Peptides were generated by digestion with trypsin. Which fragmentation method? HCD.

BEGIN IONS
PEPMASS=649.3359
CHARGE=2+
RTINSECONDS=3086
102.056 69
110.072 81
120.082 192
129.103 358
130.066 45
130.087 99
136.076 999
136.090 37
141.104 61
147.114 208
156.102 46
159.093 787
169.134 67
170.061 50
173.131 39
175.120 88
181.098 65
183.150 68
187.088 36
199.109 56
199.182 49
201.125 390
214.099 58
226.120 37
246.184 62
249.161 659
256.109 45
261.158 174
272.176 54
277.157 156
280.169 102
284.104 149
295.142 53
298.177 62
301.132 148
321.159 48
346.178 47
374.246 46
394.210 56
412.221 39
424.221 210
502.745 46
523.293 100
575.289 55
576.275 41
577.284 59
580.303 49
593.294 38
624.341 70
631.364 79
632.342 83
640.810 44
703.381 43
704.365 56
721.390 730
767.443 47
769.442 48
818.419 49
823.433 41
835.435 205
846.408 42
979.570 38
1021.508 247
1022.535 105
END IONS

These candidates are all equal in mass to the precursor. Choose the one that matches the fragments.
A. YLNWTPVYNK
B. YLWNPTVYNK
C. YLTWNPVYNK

Candidate B. Ion types: b and y; matched: 8 for A, 10 for B and 6 for C.

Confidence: very strong
Fragment ions: {"y1": 147.114, "y2": 261.158, "y3": 424.221, "y4": 523.293, "y5": 624.341, "y6": 721.390, "y7": 835.435, "y8": 1021.508, "b2": 277.157, "b4": 577.284, "y1-H2O": 129.103, "y1-NH3": 130.087, "y6-H2O": 703.381, "y6-NH3": 704.365, "y7-NH3": 818.419, "y8-NH3 2+": 502.745, "a2": 249.161, "TV-CO internal": 173.131, "PT-H2O internal": 181.098, "PT internal": 199.109, "TV internal": 201.125, "PTV-H2O internal": 280.169, "PTV internal": 298.177, "WN internal": 301.132, "NPTV internal": 412.221, "PTVYN internal": 575.289, "immonium Y": 136.076, "immonium W": 159.093}